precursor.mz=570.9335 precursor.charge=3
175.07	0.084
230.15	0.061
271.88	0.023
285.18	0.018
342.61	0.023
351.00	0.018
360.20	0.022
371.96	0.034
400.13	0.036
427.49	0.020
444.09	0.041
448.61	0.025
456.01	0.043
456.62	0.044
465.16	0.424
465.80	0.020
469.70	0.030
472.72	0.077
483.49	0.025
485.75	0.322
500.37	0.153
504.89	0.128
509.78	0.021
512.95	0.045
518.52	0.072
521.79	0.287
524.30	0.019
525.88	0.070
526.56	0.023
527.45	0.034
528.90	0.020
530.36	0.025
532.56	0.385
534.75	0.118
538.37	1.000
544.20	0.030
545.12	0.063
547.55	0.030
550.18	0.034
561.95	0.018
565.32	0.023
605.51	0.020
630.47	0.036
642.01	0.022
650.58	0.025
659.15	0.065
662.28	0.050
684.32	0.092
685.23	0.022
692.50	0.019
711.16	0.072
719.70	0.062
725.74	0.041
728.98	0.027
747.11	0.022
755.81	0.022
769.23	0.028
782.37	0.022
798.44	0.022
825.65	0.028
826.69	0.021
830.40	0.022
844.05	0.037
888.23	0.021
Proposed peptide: [TMT6plex]-RNS[Phospho]DNRNPSADR, 99%
Mods: a TMT 6/10/11-plex tag on the N-terminus and phosphorylation on S3 | Molecular formula: C60[13C]4H109N25[15N]O27P | Monoisotopic mass: 1709.7798 Da | Precursor error: -0.6 ppm | Protein match: Microtubule-associated tumor suppressor 1 (MTUS1, Q9ULD2) | Protein positions: 738-749 | Precursor neutral mass: 1709.779 Da | Residues the ladder does not order: R1-N2, S3-D4, N5-R6, P8-D11
Labelled peaks:
| m/z | ion |
|---|---|
| 175.07 | y(1) |
| 545.12 | y(5) |
| 659.15 | y(6) |
| 465.16 | y(8)++ |
| 500.37 | b(2) |
| 782.37 | b(4) |
| 684.32 | b(4)-H3PO4 |
| 342.61 | b(4)-H3PO4++ |
| 534.75 | b(7)-H3PO4++ |
| 662.28 | b(10)-H3PO4++ |
| 719.70 | b(11)-H3PO4++ |
| 538.37 | p-H3PO4+++ |
| 685.23 | b(4)-H3PO4 iso1 |

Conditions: Biological source: Homo sapiens. Sample conditions: material: liver biopsy; clinical group: chronic hepatitis C virus infection; treatment: before and after direct-acting antiviral therapy mixed in TMT plex. Data were collected on Orbitrap Fusion. Fragment m/z values are accurate only to about 0.5.